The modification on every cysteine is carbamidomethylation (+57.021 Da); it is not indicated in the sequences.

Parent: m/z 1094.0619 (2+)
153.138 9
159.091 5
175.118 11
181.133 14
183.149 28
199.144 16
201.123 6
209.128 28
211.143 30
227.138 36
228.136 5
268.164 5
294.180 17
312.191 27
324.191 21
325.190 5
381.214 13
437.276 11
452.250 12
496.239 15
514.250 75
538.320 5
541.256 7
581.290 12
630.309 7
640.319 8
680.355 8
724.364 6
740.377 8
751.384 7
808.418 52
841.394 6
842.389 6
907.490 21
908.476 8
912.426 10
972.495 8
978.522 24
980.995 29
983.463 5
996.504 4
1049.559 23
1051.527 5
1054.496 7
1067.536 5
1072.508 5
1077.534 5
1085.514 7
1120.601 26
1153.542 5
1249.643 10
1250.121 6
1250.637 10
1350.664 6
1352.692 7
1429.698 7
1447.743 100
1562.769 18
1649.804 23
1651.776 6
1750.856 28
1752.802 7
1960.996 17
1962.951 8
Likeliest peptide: [Acetyl]-LAPITSDPTEAAAVGAVEASFK
P(correct): 0.85
Other possibilities: other (confidence 0.15)
Formula: C97H155N23O34
Precursor error: -0.7 ppm
Backbone bonds with an ion: 19 of 21
Taxon: Mus musculus
Fragment ions: int(PI-28) = 183.149 | a_2 = 199.144 | b_2-18 = 209.128 | int(PI) = 211.143 | b_2 = 227.138 | int(AVG) = 228.136 | y_2 = 294.180 | int(PIT) = 312.191 | b_3 = 324.191 | y_3 = 381.214 | b_4 = 437.276 | y_4 = 452.250 | int(PITSD) = 514.250 | b_5 = 538.320 | int(PTEAAA) = 541.256 | y_5 = 581.290 | y_6 = 680.355 | y_15(2+) = 724.364 | b_7 = 740.377 | y_7 = 751.384 | y_8 = 808.418 | y_9 = 907.490 | y_20-17(2+) = 972.495 | y_10 = 978.522 | y_20(2+) = 980.995 | y_11 = 1049.559 | b_10 = 1067.536 | y_12 = 1120.601 | y_13 = 1249.643 | y_13+i = 1250.637 | y_14 = 1350.664 | y_15 = 1447.743 | y_16 = 1562.769 | y_17 = 1649.804 | y_18 = 1750.856 | y_20 = 1960.996

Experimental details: The sample analysed here came from Mus musculus. The sample: strain: C57BL/6; material: jejunum enterocytes. Cleaved with trypsin. The technique used to fragment the peptides was HCD.